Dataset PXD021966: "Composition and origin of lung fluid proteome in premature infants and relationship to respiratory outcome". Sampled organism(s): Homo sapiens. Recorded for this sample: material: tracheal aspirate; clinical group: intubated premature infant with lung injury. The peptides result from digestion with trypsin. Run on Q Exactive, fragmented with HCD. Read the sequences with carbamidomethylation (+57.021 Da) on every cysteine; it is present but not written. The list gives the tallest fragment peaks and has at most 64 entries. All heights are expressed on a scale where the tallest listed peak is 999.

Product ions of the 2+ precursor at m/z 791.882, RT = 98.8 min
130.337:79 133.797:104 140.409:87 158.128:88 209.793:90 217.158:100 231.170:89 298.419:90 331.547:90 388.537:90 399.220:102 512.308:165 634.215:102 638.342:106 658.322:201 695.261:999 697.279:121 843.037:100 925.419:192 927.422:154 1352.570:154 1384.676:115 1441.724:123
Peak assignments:
231.170,y2+ +LV
925.419,y8+
399.220,b4+
658.322,b6+ +MQ
927.422,b9+ +PGD
1352.570,b12+ +YFD
695.261,internal-PGDYFD
ID: ILGDMQPGDYFDLV, probability 0.80